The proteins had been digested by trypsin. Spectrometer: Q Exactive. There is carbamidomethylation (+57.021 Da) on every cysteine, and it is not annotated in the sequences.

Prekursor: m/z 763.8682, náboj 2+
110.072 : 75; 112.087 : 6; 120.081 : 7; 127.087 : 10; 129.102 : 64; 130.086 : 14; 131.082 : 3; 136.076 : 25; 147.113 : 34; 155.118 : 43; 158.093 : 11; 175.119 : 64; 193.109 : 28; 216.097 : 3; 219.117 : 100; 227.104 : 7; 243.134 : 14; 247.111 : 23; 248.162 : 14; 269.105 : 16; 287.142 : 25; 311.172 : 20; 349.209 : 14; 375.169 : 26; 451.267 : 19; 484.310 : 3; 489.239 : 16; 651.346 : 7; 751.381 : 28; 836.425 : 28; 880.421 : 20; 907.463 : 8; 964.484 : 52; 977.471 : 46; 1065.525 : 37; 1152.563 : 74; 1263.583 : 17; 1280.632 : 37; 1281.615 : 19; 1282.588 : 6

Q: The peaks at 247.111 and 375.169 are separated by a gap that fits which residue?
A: Measured gap 128.058 versus residue mass 128.059: a match to glutamine (Q).

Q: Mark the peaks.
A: R-NH3 immonium 112.087, Y immonium 136.076, y1-NH3 158.093, y1 175.119, QS internal 216.097, a2 219.117, b2 247.111, b3-CH4SO 311.172, b3 375.169, y3 451.267, y5 651.346, y7 836.425, y8 907.463, y9 964.484, y10 1065.525, y11 1152.563, y12 1280.632

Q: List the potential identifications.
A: M(ox)VQSTGAANAEYLR
Estimated confidence: near certain

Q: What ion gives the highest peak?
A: The m/z 219.117 peak is a2, meaning the first 2 residues (MV), charge 1+, minus CO.

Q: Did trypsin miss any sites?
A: No missed sites.